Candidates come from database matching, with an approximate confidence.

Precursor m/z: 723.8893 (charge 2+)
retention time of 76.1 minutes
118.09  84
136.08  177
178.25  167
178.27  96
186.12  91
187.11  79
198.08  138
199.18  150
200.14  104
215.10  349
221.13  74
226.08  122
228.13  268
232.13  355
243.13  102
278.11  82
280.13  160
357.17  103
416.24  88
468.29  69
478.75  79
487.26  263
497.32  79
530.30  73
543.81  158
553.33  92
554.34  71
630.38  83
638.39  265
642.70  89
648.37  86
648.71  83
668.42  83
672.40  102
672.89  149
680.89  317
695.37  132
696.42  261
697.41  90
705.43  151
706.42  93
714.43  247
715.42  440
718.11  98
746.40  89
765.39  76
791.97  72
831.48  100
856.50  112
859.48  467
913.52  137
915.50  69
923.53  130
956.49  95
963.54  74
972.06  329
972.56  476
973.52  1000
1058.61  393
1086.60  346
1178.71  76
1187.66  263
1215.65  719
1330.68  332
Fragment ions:
118.09,y1
136.08,imm. Y
200.14,a2
215.10,y2-NH3
228.13,b2
232.13,y2
243.13,internal-LE
278.11,internal-YN
357.17,internal-NLE
478.75,b8-NH3(2+)
487.26,b8(2+)
497.32,b4
543.81,b9(2+)
668.42,a6
696.42,b6
859.48,b7
956.49,b8-NH3
973.52,b8
1058.61,a9
1086.60,b9
1187.66,a10
1215.65,b10
Ranking:
#1 LNIRQAYNLENV [very high, 99%]
PTMs: none
Monoisotopic mass: 1445.7627 Da
Precursor error: +0.9 ppm
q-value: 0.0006

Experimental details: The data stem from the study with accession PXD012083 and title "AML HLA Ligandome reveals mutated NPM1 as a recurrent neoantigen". Taxonomy: Homo sapiens. Recorded for this sample: clinical group: acute myeloid leukemia; extract: HLA-bound peptides (immunoprecipitation). Protease treatment was omitted before the peptides were measured. The technique used to fragment the peptides was HCD.